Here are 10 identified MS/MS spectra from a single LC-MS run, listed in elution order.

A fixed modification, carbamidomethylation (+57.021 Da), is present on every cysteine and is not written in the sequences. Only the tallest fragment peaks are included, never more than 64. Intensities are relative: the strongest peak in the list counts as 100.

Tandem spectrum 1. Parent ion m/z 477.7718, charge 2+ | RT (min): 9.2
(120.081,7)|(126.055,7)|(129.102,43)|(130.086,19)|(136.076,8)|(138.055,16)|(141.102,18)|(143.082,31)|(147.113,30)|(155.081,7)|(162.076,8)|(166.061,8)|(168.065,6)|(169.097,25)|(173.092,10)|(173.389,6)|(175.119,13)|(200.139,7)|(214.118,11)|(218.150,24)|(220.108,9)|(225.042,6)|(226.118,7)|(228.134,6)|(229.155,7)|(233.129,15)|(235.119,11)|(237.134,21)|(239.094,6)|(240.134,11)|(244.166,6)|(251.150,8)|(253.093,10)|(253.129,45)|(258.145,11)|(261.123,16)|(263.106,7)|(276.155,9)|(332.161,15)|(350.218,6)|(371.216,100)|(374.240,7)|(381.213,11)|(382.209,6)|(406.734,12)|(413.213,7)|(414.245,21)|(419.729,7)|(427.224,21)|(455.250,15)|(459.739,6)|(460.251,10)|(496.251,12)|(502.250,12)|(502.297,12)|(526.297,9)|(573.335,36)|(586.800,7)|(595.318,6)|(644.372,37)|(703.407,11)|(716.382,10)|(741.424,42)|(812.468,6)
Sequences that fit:
* AAPAAAGAGAVK | confident
Chemical formula: C41H71N13O13 | Cleavages seen: 7 of 11 | Precursor neutral mass: 953.529 Da | Residues the ladder does not order: G7-A8, G9-V11
Identified fragments: 129.10 y1-H2O+, 130.09 y1-NH3+, 143.08 b2+, 147.11 y1+, 214.12 int AAA, 228.13 int GAV, 229.16 y2-NH3+, 240.13 b3+, 374.24 y4+, 382.21 b5+, 406.73 y10++, 502.30 y6+, 573.34 y7+, 644.37 y8+, 812.47 y10+

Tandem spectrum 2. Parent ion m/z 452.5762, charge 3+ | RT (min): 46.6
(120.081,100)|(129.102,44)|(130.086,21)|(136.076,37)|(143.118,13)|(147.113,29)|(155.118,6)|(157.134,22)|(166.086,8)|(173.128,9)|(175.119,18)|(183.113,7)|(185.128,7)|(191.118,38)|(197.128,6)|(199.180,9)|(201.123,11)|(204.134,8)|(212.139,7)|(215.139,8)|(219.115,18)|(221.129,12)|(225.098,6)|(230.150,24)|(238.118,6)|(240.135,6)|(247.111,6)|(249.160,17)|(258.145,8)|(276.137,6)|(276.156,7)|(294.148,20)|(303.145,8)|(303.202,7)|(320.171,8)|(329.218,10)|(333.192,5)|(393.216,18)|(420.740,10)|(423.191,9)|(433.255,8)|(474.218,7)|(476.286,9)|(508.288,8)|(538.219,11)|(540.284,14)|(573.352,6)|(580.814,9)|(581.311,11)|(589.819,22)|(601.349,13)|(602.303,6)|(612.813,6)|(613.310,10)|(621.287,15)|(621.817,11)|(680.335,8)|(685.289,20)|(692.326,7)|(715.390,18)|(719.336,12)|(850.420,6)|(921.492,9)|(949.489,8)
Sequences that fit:
* LYRPANTFVM(ox)K | confident
Chemical formula: C62H98N16O16S | Cleavages seen: 8 of 10 | Precursor neutral mass: 1354.707 Da | Residues the ladder does not order: Y2-R3, P4-A5
Identified fragments: 120.08 Imm-F, 129.10 y1-H2O+, 130.09 y1-NH3+, 136.08 Imm-Y, 147.11 y1+, 230.15 y2-CH4SO+, 249.16 a2+, 276.14 y2-H2O+, 294.15 y2+, 329.22 y3-CH4SO+, 393.22 y3+, 433.26 b3+, 476.29 y4-CH4SO+, 540.28 y4+, 573.35 a5+, 589.82 y10-CH4SO++, 601.35 b5+, 612.81 y10-H2O++, 613.31 y10-NH3++, 621.82 y10++, 715.39 b6+

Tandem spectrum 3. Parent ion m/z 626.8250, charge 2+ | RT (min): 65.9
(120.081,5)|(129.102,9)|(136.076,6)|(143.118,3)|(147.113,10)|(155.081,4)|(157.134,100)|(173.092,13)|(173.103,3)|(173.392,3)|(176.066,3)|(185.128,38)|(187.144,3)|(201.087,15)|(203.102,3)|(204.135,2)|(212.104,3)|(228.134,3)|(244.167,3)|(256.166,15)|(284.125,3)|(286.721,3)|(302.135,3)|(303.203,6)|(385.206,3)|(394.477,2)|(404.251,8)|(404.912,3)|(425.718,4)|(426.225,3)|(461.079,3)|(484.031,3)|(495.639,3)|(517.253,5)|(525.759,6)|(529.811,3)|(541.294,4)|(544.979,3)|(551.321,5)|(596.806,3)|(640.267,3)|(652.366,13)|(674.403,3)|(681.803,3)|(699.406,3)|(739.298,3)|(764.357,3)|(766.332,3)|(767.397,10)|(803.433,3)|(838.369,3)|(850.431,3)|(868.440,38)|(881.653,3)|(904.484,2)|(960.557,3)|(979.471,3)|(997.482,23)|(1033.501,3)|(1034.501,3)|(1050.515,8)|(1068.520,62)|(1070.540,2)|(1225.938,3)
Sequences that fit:
* AIAETDTFTGVK | confident
Chemical formula: C55H89N13O20 | Cleavages seen: 9 of 11 | Precursor neutral mass: 1251.635 Da | Residues the ladder does not order: A1-I2, G10-V11
Identified fragments: 120.08 Imm-F, 129.10 y1-H2O+, 147.11 y1+, 157.13 a2+, 173.09 int AE-CO, 185.13 b2+, 201.09 int AE, 256.17 b3+, 284.13 int AET-H2O, 302.14 int AET, 303.20 y3+, 385.21 b4+, 404.25 y4+, 425.72 y8-H2O++, 525.76 y10-H2O++, 551.32 y5+, 652.37 y6+, 767.40 y7+, 850.43 y8-H2O+, 868.44 y8+, 979.47 y9-H2O+, 997.48 y9+, 1050.52 y10-H2O+, 1068.52 y10+

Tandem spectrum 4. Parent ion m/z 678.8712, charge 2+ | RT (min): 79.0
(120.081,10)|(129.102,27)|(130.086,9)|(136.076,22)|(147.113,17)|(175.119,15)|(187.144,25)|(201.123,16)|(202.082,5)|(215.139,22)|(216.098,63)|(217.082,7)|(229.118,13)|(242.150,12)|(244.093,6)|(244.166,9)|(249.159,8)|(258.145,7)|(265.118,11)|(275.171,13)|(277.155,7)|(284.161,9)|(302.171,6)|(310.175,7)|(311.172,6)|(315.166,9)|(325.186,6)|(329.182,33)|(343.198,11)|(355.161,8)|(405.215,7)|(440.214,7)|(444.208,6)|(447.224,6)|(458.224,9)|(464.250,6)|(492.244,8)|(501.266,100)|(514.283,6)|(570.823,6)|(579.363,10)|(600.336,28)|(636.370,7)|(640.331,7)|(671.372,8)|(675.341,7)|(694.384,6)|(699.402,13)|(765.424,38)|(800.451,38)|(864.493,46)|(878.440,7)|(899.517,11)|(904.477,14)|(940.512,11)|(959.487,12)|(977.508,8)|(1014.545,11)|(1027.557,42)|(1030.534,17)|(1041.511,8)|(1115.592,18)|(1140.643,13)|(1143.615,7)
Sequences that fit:
* AGITDVTVVPEQK | confident
Chemical formula: C59H101N15O21 | Cleavages seen: 9 of 12 | Precursor neutral mass: 1355.728 Da | Residues the ladder does not order: A1-I3, P10-E11
Identified fragments: 129.10 y1-H2O+, 130.09 y1-NH3+, 147.11 y1+, 242.15 b3+, 258.15 y2-NH3+, 275.17 y2+, 325.19 b4-H2O+, 343.20 b4+, 355.16 int PEQ, 440.21 b5-H2O+, 458.22 b5+, 501.27 y4+, 600.34 y5+, 640.33 b7-H2O+, 699.40 y6+, 800.45 y7+, 899.52 y8+, 1014.55 y9+, 1115.59 y10+
Looks chimeric with: TLIAGNIATAEGAR/2 at m/z 679.38, with 175.12 y1+, 215.14 b2+, 675.34 y7+, 959.49 y10+, 1030.53 y11+, 1143.62 y12+

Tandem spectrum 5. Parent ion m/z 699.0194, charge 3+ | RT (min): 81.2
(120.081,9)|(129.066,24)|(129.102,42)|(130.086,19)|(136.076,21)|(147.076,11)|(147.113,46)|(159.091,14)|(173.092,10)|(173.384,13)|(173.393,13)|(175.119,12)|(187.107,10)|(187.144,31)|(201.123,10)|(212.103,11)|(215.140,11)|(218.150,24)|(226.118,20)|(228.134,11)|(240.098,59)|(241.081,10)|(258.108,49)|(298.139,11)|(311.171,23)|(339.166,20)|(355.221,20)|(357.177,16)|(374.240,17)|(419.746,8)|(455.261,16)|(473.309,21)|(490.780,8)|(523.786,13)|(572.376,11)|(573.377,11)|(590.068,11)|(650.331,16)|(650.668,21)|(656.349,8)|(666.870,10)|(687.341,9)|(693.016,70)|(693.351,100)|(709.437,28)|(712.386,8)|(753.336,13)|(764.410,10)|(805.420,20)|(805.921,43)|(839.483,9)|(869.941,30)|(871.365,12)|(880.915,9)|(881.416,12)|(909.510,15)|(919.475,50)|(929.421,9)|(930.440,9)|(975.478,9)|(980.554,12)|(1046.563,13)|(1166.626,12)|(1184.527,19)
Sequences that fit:
* EQVEGEKEWAAEHVVGVAK | confident
Chemical formula: C92H143N25O31 | Cleavages seen: 14 of 18 | Precursor neutral mass: 2094.036 Da | Residues the ladder does not order: E1-Q2, G5-E6, K7-E8, G16-V17
Identified fragments: 129.10 y1-H2O+, 130.09 y1-NH3+, 147.11 y1+, 159.09 Imm-W, 201.12 y2-NH3+, 218.15 y2+, 228.13 int QV, 240.10 b2-H2O+, 241.08 b2-NH3+, 258.11 b2+, 339.17 b3-H2O+, 355.22 y7++, 357.18 b3+, 374.24 y4+, 419.75 y8++, 455.26 y9++, 473.31 y5+, 490.78 y10++, 572.38 y6+, 693.02 p-H2O+++, 693.35 p-NH3+++, 709.44 y7+, 712.39 y13++, 753.34 b13-H2O++, 805.42 y15++, 869.94 y16++, 880.92 b16-H2O++, 881.42 b16-H2O++ 13C, 909.51 y9+, 919.48 y17++, 929.42 b8+, 980.55 y10+, 1166.63 y11+

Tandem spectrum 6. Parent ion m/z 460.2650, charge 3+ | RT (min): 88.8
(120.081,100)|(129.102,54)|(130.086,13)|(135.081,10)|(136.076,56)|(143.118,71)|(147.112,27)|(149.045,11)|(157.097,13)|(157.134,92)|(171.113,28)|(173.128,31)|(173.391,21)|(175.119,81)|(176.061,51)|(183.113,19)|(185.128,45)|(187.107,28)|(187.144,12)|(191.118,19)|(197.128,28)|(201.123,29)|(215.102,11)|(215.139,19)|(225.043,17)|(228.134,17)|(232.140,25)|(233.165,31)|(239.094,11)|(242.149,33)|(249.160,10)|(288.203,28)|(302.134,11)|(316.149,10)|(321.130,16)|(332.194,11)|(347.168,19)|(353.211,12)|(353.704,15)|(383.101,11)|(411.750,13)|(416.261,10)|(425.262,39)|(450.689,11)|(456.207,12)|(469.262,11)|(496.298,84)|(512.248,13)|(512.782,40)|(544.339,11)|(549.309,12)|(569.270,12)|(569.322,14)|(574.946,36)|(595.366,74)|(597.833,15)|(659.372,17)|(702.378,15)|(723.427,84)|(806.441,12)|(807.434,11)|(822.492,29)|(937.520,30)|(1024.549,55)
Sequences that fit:
* LAGLSDVQVAHLR | confident
Chemical formula: C60H103N19O18 | Cleavages seen: 11 of 12 | Precursor neutral mass: 1377.773 Da | Residues the ladder does not order: L1-A2
Identified fragments: 143.12 int GL-CO, 157.13 a2+, 171.11 int GL, 173.13 int LS-CO, 175.12 y1+, 183.11 int LS-H2O, 185.13 b2+, 187.11 int DV-CO, 201.12 int LS, 215.10 int DV, 228.13 int VQ, 242.15 b3+, 288.20 y2+, 302.13 int SDV, 316.15 int LSD, 353.70 y6-NH3++, 411.75 y7++, 425.26 y3+, 469.26 y8++, 496.30 y4+, 512.78 y9++, 569.32 y10++, 595.37 y5+, 597.83 y11++, 723.43 y6+, 822.49 y7+, 937.52 y8+, 1024.55 y9+

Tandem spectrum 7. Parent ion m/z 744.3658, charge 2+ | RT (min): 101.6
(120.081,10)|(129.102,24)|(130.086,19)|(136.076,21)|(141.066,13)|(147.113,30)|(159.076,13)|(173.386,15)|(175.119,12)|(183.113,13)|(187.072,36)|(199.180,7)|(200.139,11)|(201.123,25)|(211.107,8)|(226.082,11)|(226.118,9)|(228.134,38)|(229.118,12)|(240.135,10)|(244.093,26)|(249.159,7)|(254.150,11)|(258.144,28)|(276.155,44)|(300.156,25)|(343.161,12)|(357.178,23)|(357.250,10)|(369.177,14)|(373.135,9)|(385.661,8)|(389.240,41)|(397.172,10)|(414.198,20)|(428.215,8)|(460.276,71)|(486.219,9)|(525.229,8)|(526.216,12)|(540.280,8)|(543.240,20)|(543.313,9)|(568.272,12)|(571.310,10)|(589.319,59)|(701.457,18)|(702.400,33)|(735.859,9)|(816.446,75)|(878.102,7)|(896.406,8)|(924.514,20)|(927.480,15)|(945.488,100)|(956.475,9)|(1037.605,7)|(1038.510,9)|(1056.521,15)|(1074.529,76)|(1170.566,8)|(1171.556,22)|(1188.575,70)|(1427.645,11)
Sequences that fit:
* ADLNEENLEALEK | confident
Chemical formula: C62H102N16O26 | Cleavages seen: 11 of 12 | Precursor neutral mass: 1486.717 Da | Residues the ladder does not order: A1-D2
Identified fragments: 129.10 y1-H2O+, 130.09 y1-NH3+, 147.11 y1+, 159.08 a2+, 187.07 b2+, 200.14 int LN-CO, 201.12 int DL-CO, 226.08 int NE-H2O, 228.13 int LN, 229.12 int DL, 244.09 int NE, 258.14 y2-H2O+, 276.16 y2+, 300.16 b3+, 343.16 int DLN, 357.18 int LNE, 373.14 int NEE, 389.24 y3+, 397.17 b4-NH3+, 414.20 b4+, 428.22 int NLEA, 460.28 y4+, 486.22 int LNEE, 525.23 b5-H2O+, 526.22 b5-NH3+, 543.24 b5+, 571.31 y5-H2O+, 589.32 y5+, 702.40 y6+, 816.45 y7+, 927.48 y8-H2O+, 945.49 y8+, 1056.52 y9-H2O+, 1074.53 y9+, 1170.57 y10-H2O+, 1171.56 y10-NH3+, 1188.58 y10+

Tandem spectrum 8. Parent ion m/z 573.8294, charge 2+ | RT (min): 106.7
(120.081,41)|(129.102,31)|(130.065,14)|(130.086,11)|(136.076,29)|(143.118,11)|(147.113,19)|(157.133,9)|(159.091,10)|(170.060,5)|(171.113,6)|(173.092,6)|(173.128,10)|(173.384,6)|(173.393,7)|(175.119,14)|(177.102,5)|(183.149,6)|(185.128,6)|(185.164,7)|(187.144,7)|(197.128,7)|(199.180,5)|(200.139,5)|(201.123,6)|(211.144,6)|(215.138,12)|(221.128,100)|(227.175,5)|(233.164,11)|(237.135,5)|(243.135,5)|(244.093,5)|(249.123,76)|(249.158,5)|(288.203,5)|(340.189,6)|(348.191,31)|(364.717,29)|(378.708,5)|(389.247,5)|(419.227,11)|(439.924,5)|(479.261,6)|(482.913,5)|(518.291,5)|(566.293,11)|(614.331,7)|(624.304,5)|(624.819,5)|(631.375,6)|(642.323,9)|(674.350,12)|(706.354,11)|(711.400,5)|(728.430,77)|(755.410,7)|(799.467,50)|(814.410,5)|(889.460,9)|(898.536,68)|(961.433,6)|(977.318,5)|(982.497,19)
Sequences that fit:
* TFVAPLETIR | confident
Chemical formula: C53H87N13O15 | Cleavages seen: 8 of 9 | Precursor neutral mass: 1145.644 Da | Residues the ladder does not order: T1-F2
Identified fragments: 120.08 Imm-F, 143.12 int VA-CO, 171.11 int VA, 175.12 y1+, 183.15 int PL-CO, 187.14 int TI-CO, 197.13 int TI-H2O, 211.14 int PL, 215.14 int TI, 221.13 a2+, 243.14 int LE, 249.12 b2+, 288.20 y2+, 340.19 int PLE, 348.19 b3+, 364.72 y6++, 389.25 y3+, 419.23 b4+, 518.29 y4+, 631.38 y5+, 711.40 y6-NH3+, 728.43 y6+, 799.47 y7+, 898.54 y8+

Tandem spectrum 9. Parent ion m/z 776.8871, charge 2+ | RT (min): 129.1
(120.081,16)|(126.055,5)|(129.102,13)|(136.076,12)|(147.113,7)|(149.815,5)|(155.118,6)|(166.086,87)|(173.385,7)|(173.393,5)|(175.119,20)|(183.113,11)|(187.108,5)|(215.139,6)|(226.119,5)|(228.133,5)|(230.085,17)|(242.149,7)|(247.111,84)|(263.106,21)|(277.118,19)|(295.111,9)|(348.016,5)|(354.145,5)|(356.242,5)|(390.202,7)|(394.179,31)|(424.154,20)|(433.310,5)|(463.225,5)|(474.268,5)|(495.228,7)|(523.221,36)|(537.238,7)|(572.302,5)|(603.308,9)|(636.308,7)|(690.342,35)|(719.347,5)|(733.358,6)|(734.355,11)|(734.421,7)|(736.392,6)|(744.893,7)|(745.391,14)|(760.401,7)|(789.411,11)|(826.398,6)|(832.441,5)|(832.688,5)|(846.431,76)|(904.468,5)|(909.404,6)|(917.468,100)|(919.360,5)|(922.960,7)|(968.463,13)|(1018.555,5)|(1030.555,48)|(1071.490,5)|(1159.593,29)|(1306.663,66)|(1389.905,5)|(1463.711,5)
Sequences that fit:
* VM(ox)FEIAGVSEEVAR | confident
Chemical formula: C67H109N17O23S | Cleavages seen: 10 of 13 | Precursor neutral mass: 1551.760 Da | Residues the ladder does not order: V1-M2, E11-A13
Identified fragments: 120.08 Imm-F, 175.12 y1+, 183.11 b2-CH4SO+, 187.11 int VS, 228.13 int AGV, 242.15 int IAG, 247.11 b2+, 277.12 int FE, 295.11 int M(ox)F, 390.20 int FEI, 394.18 b3+, 424.15 int M(ox)FE, 474.27 y4+, 495.23 a4+, 523.22 b4+, 537.24 int M(ox)FEI, 603.31 y5+, 636.31 b5+, 690.34 y6+, 744.89 p-CH4SO++, 789.41 y7+, 846.43 y8+, 917.47 y9+, 1030.56 y10+, 1159.59 y11+, 1306.66 y12+

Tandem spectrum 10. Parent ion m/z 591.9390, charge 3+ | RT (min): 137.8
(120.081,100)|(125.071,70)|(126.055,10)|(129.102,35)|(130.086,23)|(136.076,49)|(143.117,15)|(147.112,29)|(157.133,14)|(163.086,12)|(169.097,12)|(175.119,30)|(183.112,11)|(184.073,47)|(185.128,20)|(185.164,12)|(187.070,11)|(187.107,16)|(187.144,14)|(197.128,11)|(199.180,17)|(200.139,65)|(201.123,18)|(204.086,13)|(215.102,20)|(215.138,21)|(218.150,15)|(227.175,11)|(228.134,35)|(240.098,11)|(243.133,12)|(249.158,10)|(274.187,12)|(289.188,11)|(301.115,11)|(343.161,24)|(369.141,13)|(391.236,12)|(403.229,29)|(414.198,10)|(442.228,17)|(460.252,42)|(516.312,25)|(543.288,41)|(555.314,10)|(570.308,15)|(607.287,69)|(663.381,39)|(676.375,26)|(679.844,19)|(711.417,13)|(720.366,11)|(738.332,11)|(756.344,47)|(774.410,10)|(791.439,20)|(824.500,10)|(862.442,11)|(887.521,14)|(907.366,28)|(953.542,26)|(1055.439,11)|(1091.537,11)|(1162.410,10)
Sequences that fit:
* APTTEYEDFIM(ox)GEVR | confident
Chemical formula: C77H116N18O28S | Cleavages seen: 8 of 14 | Precursor neutral mass: 1772.795 Da | Residues the ladder does not order: A1-P2, T3-D8
Identified fragments: 120.08 Imm-F, 136.08 Imm-Y, 169.10 b2+, 175.12 y1+, 274.19 y2+, 403.23 y3+, 460.25 y4+, 543.29 y5-CH4SO+, 607.29 y5+, 720.37 y6+, 907.37 b8+

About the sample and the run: Fecal microbes isolated by differential centrifugation; triflic acid protein extraction, reduction, alkylation, trypsin digestion (or FP-probe streptavidin enrichment); C18 desalting; 4 h nano C18 gradient; Orbitrap Fusion DDA, MS1 120K, MS2 30K. Conditions of this sample: organism: human gut microbiota; material: fecal microbes (stool). Protein digestion was performed with trypsin. Recorded with HCD fragmentation (instrument: Orbitrap Fusion).